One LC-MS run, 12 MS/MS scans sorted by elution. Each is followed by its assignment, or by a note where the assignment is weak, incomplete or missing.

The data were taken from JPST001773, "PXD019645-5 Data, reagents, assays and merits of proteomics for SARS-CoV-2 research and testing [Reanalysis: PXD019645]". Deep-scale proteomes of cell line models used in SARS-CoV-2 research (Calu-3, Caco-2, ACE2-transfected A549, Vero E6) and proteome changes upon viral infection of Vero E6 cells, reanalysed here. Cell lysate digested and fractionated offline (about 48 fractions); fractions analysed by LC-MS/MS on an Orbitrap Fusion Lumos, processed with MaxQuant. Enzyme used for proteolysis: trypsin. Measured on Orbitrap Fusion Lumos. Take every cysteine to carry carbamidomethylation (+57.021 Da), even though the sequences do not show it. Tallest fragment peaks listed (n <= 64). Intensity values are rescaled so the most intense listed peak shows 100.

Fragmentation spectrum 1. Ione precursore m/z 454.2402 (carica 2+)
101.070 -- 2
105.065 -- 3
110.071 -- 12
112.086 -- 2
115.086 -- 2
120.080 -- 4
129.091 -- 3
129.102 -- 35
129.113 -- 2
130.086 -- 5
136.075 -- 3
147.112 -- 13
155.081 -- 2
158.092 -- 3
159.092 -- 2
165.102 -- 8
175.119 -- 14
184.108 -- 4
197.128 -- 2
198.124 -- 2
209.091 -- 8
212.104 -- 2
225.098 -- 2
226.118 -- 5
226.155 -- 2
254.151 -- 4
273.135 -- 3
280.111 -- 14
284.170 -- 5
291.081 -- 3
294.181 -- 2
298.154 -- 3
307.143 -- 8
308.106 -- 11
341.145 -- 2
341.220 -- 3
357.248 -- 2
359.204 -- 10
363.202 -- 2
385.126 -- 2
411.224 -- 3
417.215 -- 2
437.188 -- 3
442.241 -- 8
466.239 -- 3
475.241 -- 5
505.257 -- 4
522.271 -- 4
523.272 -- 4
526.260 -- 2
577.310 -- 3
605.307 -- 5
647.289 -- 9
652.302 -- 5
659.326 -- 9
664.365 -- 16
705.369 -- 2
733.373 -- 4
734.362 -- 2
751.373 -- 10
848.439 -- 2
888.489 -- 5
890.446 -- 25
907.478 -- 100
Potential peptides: {"RVGEYQR": 0.90}
Modified residues: none
Calculated monoisotopic mass: 906.4672 Da
Share of listed intensity explained: 37%
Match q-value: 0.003
Neutral mass: 906.466 Da
Identified fragments: y1 = 175.119; y3 = 466.239; y5 = 652.302; y6 = 751.373; b4 = 442.241; b5 = 605.307; b6 = 733.373; y1-17 = 158.092; a1 = 129.113; a5 = 577.310; a6 = 705.369; parent = 907.478; imm(Q) = 101.070; imm(R-17) = 112.086; imm(Y) = 136.075

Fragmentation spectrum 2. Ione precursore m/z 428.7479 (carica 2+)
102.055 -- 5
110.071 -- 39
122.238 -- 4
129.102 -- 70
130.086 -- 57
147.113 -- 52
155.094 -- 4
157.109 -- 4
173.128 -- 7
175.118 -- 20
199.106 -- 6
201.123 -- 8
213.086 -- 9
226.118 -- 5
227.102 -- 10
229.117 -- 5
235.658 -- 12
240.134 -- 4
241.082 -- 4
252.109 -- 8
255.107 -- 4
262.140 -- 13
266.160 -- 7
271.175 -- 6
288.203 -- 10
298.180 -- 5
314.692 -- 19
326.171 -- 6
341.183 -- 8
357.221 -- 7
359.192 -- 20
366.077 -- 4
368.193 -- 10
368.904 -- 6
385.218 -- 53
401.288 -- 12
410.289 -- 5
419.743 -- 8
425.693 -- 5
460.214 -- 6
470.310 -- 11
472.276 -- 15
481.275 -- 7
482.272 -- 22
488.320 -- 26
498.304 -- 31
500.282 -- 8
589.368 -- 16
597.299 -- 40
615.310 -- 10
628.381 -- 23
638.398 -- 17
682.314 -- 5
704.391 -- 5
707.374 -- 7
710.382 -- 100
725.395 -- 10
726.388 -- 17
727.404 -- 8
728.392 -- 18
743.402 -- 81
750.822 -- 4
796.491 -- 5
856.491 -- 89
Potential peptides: {"IDRLPDK": 0.99}
Modified residues: none
Calculated monoisotopic mass: 855.4814 Da
Share of listed intensity explained: 66%
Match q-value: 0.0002
Neutral mass: 855.481 Da
Identified fragments: y1 = 147.113; y2 = 262.140; y3 = 359.192; y4 = 472.276; y5 = 628.381; y5^2 = 314.692; y6 = 743.402; b2 = 229.117; b3 = 385.218; b4 = 498.304; b5^2 = 298.180; b6 = 710.382; y1-18 = 129.102; y1-17 = 130.086; y3-18 = 341.183; y6-18 = 725.395; b3-17 = 368.193; b4-17 = 481.275; a2 = 201.123; a3 = 357.221; a4 = 470.310; parent-18^2 = 419.743; parent = 856.491; int PD = 213.086; int LPD = 326.171; int DRLP = 482.272

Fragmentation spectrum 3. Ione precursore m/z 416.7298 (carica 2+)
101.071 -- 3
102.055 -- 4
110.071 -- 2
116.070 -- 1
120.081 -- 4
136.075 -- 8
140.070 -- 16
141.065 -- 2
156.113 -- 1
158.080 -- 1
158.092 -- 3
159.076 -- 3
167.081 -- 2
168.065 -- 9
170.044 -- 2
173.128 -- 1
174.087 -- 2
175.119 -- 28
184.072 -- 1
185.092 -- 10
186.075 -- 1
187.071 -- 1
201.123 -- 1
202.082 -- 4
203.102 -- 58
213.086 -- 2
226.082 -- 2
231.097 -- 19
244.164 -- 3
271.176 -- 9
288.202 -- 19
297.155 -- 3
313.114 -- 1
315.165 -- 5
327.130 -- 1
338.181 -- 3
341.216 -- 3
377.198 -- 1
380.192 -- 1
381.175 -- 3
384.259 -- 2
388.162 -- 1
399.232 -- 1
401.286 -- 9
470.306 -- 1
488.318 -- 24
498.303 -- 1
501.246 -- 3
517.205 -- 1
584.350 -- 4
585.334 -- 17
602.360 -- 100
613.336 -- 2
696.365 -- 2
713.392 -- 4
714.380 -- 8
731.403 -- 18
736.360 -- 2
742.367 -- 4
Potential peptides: {"TENSILR": 0.50, "TENSIIR": 0.50}
The sequence fits with Ile and with Leu.
Neutral mass: 831.445 Da
Identified fragments (first sequence): y1 = 175.119; y2 = 288.202; y3 = 401.286; y4 = 488.318; y5 = 602.360; y6 = 731.403; b2 = 231.097; y1-17 = 158.092; y2-17 = 271.176; y3-17 = 384.259; y4-18 = 470.306; y5-18 = 584.350; y5-17 = 585.334; y6-18 = 713.392; y6-17 = 714.380; b2-18 = 213.086; b3-18 = 327.130; a2 = 203.102; int SI-28 = 173.128; int NS-28 = 174.087; int NS-18 = 184.072; int SI = 201.123; int NS = 202.082; int NSI-18 = 297.155; int NSI = 315.165; imm(E) = 102.055

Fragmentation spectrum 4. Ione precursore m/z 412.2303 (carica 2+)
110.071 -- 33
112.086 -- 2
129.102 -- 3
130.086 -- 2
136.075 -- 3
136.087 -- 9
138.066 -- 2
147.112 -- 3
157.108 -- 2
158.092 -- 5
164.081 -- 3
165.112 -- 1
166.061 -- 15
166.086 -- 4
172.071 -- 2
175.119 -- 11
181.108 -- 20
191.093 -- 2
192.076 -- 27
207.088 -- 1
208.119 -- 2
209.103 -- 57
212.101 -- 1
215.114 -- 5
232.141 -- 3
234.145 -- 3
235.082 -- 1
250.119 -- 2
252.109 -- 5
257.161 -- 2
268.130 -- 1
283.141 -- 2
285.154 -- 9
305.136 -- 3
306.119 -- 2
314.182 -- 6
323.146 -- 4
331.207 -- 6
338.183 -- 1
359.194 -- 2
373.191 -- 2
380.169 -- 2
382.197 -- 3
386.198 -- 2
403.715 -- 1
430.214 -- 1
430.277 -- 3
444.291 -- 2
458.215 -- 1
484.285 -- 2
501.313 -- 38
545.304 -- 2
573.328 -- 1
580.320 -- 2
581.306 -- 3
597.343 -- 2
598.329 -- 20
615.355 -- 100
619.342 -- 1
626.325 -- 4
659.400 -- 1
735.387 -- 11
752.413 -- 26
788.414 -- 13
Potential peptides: no peptide assigned
Neutral mass: 822.446 Da

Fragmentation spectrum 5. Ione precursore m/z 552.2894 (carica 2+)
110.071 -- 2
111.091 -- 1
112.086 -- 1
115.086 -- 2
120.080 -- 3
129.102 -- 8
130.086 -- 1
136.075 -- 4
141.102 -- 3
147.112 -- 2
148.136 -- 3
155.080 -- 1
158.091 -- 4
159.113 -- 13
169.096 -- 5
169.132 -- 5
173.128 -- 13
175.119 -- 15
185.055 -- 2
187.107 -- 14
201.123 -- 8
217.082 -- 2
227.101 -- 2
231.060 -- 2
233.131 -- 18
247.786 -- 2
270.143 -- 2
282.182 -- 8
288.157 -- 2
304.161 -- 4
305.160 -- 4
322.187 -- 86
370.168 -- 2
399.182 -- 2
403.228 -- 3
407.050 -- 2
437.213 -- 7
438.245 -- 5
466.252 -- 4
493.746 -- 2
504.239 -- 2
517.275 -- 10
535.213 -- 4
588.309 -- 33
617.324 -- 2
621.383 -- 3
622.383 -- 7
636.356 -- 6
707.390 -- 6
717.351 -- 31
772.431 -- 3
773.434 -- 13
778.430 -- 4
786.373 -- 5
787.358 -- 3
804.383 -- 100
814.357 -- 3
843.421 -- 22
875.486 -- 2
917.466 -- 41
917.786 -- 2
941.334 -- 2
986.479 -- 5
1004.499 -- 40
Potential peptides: {"VSLSEANVER": 0.99}
Modified residues: none
Calculated monoisotopic mass: 1102.5619 Da
Share of listed intensity explained: 59%
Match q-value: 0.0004
Neutral mass: 1102.564 Da
Identified fragments: y1 = 175.119; y2 = 304.161; y3 = 403.228; y4 = 517.275; y5 = 588.309; y6 = 717.351; y7 = 804.383; y8 = 917.466; y9 = 1004.499; b2 = 187.107; y1-17 = 158.091; y7-18 = 786.373; y7-17 = 787.358; y9-18 = 986.479; y9-18^2 = 493.746; b2-18 = 169.096; b3-18 = 282.182; a2 = 159.113; int SL-28 = 173.128; int SL = 201.123; int SE = 217.082; int SLS-18 = 270.143; int SLS = 288.157; imm(R-17) = 112.086

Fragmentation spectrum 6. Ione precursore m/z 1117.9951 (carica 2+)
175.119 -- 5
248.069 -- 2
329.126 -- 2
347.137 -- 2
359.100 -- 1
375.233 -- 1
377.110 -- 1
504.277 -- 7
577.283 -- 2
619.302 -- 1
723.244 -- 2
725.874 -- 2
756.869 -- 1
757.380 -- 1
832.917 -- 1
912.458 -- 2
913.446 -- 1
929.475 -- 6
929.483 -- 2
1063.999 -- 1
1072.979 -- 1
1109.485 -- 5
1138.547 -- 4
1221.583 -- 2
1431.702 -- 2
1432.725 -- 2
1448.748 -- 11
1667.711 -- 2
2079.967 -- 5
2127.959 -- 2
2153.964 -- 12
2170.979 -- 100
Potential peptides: {"CSVCSEPIM[Oxidation]PEPGRDETVR": 0.90}
Modified residues: oxidation on M9
Calculated monoisotopic mass: 2233.9766 Da
Share of listed intensity explained: 26%
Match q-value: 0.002
Neutral mass: 2233.976 Da
Identified fragments: y1 = 175.119; y3 = 375.233; y4 = 504.277; y5 = 619.302; y8 = 929.483; y13^2 = 756.869; b2 = 248.069; b3 = 347.137; b6 = 723.244; y8-17 = 912.458; y10-17 = 1138.547; y13-64 = 1448.748; b3-18 = 329.126; b15-64 = 1667.711; parent-17^2 = 1109.485

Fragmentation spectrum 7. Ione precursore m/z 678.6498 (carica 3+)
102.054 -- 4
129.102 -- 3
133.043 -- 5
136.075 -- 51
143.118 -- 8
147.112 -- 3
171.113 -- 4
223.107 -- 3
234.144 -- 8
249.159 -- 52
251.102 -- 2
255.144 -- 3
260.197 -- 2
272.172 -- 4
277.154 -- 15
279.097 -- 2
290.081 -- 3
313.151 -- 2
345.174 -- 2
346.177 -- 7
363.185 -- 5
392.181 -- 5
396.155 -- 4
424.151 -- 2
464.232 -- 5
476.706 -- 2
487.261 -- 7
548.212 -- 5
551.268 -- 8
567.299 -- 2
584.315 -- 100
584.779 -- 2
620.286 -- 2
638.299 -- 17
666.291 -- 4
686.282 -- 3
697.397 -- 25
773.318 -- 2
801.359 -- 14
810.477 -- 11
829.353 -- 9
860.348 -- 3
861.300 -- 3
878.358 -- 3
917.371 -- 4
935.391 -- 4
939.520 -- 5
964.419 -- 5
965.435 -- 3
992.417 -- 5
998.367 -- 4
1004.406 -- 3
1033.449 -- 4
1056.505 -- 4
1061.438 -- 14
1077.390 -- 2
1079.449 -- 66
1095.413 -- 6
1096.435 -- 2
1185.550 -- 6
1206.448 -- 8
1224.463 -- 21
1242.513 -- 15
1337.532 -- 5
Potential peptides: {"DPHPQESSGCEILPSQPR": 0.90}
Modified residues: only the fixed ones
Calculated monoisotopic mass: 2032.9273 Da
Share of listed intensity explained: 38%
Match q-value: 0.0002
Neutral mass: 2032.928 Da
Identified fragments: y2 = 272.172; y4 = 487.261; y5 = 584.315; y6 = 697.397; y7 = 810.477; y8 = 939.520; b8 = 878.358; b9 = 935.391; b10 = 1095.413; b10^2 = 548.212; b11 = 1224.463; b12 = 1337.532; y2-17 = 255.144; y5-17 = 567.299; b6-18 = 686.282; b7-18 = 773.318; b8-18 = 860.348; b9-18 = 917.371; b10-18 = 1077.390; b11-18 = 1206.448; int PSQ = 313.151; imm(E) = 102.054; imm(C(cam)) = 133.043

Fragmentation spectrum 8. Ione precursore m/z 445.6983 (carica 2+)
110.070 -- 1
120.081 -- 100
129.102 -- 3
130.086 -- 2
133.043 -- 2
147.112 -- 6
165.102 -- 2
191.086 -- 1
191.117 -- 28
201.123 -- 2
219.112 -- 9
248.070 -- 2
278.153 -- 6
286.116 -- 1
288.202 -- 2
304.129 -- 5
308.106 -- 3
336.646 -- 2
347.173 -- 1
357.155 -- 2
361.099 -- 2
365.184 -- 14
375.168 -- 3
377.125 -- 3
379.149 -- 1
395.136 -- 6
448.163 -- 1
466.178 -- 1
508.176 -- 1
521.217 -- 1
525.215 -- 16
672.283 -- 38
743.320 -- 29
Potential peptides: {"FAFCSMK": 0.99}
Modified residues: only the fixed ones
Calculated monoisotopic mass: 889.3826 Da
Share of listed intensity explained: 91%
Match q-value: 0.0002
Neutral mass: 889.382 Da
Identified fragments: y1 = 147.112; y2 = 278.153; y3 = 365.184; y4 = 525.215; y5 = 672.283; y5^2 = 336.646; y6 = 743.320; b2 = 219.112; y1-18 = 129.102; y1-17 = 130.086; y3-18 = 347.173; a2 = 191.117; int CS = 248.070; int FC = 308.106; int FCS-18 = 377.125; int FCS = 395.136; int AFCS = 466.178; imm(F) = 120.081; imm(C(cam)) = 133.043

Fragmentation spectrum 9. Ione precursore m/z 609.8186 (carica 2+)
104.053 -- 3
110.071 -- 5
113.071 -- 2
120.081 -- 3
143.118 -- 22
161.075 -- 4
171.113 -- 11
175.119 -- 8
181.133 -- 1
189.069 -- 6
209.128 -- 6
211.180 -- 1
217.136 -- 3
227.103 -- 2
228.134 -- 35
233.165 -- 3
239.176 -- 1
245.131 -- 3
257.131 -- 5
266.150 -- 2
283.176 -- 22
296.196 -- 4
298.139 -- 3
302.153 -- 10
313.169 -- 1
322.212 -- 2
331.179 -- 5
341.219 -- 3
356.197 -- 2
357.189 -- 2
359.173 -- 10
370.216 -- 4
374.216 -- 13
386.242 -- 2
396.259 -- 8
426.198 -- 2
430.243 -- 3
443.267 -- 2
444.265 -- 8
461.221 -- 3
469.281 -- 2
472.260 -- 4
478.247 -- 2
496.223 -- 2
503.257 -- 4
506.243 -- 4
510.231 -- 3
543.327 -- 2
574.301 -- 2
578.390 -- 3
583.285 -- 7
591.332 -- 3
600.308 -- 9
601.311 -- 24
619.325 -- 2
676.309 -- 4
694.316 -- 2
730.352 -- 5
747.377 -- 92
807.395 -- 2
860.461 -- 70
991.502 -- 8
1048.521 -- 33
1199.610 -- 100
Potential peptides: {"GLGMLFPEAQR": 0.99}
Modified residues: none
Calculated monoisotopic mass: 1217.6227 Da
Share of listed intensity explained: 62%
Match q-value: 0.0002
Neutral mass: 1217.623 Da
Identified fragments: y1 = 175.119; y3 = 374.216; y4 = 503.257; y5 = 600.308; y6 = 747.377; y7 = 860.461; y8 = 991.502; y9 = 1048.521; b2 = 171.113; b3 = 228.134; b4 = 359.173; b5 = 472.260; b6 = 619.325; y3-17 = 357.189; y5-17 = 583.285; y6-17 = 730.352; a2 = 143.118; a4 = 331.179; a5 = 444.265; a6 = 591.332; int GM-28 = 161.075; int GM = 189.069; int ML-28 = 217.136; int PE = 227.103; int ML = 245.131; int PEA = 298.139; int LGM = 302.153; int PEAQ = 426.198; imm(M) = 104.053; imm(F) = 120.081

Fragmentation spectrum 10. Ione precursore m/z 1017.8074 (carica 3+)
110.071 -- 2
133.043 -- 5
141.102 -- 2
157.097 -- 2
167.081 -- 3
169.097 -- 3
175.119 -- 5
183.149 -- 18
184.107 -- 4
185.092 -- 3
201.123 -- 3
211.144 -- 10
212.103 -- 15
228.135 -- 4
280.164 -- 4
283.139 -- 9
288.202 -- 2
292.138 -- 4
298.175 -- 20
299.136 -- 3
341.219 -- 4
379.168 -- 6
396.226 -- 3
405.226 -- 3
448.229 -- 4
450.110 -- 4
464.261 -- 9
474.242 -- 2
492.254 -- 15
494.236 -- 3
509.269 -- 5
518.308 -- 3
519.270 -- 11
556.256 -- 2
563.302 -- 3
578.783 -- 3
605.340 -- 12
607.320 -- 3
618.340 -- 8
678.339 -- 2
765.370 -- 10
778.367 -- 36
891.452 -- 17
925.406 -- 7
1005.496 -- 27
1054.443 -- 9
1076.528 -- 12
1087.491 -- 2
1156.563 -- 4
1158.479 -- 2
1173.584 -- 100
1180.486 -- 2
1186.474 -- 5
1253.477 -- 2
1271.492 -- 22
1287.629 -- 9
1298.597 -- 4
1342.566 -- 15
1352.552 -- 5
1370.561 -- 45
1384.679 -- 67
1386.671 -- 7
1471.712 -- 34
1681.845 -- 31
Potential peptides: {"SPGHILCCECGVPISPNPANICVACLR": 0.99}
Modified residues: only the fixed ones
Calculated monoisotopic mass: 3050.4017 Da
Share of listed intensity explained: 96%
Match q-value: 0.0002
Neutral mass: 3050.400 Da
Identified fragments: y1 = 175.119; y2 = 288.202; y3 = 448.229; y4 = 519.270; y5 = 618.340; y6 = 778.367; y7 = 891.452; y8 = 1005.496; y9 = 1076.528; y10 = 1173.584; y11 = 1287.629; y12 = 1384.679; y13 = 1471.712; y15 = 1681.845; b2 = 185.092; b4 = 379.168; b5 = 492.254; b6 = 605.340; b7 = 765.370; b8 = 925.406; b9 = 1054.443; b11 = 1271.492; b12 = 1370.561; y10-17 = 1156.563; y10-17^2 = 578.783; b2-18 = 167.081; b5-18 = 474.242; b11-18 = 1253.477; b12-18 = 1352.552; a2 = 157.097; a5 = 464.261; a12 = 1342.566; int PA-28 = 141.102; int PA = 169.097; int PI-28 = 183.149; int PN-28 = 184.107; int IS = 201.123; int PI = 211.144; int PN = 212.103; int NI = 228.135; int PIS-18 = 280.164; int NPA = 283.139; int PGH = 292.138; int PIS = 298.175; int SPN = 299.136; int PANI = 396.226; int PGHI = 405.226; int CCE = 450.110; int PNPAN = 494.236; int PISPN = 509.269; int PGHIL = 518.308; int PANIC = 556.256; int PNPANI = 607.320; int PGHILC = 678.339; imm(H) = 110.071; imm(C(cam)) = 133.043

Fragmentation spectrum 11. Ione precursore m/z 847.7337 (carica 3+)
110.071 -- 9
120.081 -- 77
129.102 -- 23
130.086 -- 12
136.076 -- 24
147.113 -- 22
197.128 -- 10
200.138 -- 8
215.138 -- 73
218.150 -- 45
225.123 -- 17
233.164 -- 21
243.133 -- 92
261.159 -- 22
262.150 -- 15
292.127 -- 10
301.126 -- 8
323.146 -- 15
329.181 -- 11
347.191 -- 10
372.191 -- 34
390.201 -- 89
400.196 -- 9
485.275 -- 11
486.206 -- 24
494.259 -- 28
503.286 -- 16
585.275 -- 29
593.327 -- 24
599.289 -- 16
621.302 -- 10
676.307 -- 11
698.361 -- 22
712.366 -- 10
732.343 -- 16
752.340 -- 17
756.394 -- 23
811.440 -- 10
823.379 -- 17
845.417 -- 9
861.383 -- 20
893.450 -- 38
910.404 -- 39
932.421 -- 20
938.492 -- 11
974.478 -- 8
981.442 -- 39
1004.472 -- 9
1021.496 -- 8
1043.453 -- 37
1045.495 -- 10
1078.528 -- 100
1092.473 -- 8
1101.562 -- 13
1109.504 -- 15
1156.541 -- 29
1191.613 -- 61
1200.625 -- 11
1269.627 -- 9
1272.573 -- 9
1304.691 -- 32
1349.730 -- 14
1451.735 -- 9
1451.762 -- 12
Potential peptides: {"AFNTDHQTQLLYQASAMMVESR": 0.90}
Modified residues: none
Calculated monoisotopic mass: 2540.1788 Da
Share of listed intensity explained: 24%
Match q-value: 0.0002
Neutral mass: 2540.179 Da
Identified fragments: y2 = 262.150; y5 = 621.302; y6 = 752.340; y7 = 823.379; y8 = 910.404; y9 = 981.442; y10 = 1109.504; y11 = 1272.573; b9 = 1043.453; b10 = 1156.541; b11 = 1269.627; y10-17 = 1092.473; y18-18^2 = 1045.495; imm(H) = 110.071; imm(F) = 120.081; imm(Y) = 136.076
Apparently also in the isolation window: ELFLLGQHYVFEAK (2+, m/z 847.45): y1 = 147.113; y2 = 218.150; b2 = 243.133; y3 = 347.191; b3 = 390.201; y4 = 494.259; b4 = 503.286; y5 = 593.327; y6 = 756.394; y7 = 893.450; y9 = 1078.528; y10 = 1191.613; y11 = 1304.691; y12 = 1451.762

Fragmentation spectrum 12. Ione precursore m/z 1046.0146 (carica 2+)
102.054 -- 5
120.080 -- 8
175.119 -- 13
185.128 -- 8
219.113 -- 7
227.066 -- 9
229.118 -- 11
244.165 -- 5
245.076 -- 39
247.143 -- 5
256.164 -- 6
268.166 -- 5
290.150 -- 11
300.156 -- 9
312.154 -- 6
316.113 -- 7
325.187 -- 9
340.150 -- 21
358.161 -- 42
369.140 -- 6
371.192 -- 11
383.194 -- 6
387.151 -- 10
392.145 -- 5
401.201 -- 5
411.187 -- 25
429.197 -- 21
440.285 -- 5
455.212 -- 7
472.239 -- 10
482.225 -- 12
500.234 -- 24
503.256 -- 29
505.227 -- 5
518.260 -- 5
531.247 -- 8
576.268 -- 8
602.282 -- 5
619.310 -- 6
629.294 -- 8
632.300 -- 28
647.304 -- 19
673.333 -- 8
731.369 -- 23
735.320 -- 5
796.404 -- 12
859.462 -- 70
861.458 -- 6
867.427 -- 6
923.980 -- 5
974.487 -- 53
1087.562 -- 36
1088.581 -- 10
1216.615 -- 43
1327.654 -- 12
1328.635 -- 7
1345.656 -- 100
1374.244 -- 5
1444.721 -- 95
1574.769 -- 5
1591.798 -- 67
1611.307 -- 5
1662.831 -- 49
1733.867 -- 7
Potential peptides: {"EDLAAFVEELDKVEAQER": 0.99}
Modified residues: none
Calculated monoisotopic mass: 2090.0168 Da
Share of listed intensity explained: 88%
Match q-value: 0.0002
Neutral mass: 2090.015 Da
Identified fragments: y1 = 175.119; y4 = 503.256; y5 = 632.300; y6 = 731.369; y7 = 859.462; y8 = 974.487; y9 = 1087.562; y10 = 1216.615; y11 = 1345.656; y11^2 = 673.333; y12 = 1444.721; y13 = 1591.798; y13^2 = 796.404; y14 = 1662.831; y15 = 1733.867; y16^2 = 923.980; b2 = 245.076; b3 = 358.161; b4 = 429.197; b5 = 500.234; b6 = 647.304; y11-18 = 1327.654; y11-17 = 1328.635; y13-17 = 1574.769; b2-18 = 227.066; b3-18 = 340.150; b4-18 = 411.187; b5-18 = 482.225; b6-18 = 629.294; a1 = 102.054; a4 = 401.201; a5 = 472.239; a6 = 619.310; int LA = 185.128; int AF = 219.113; int DL = 229.118; int FV = 247.143; int LAA = 256.164; int AAF = 290.150; int DLA = 300.156; int DLAA = 371.192; int FVEE = 505.227; imm(F) = 120.080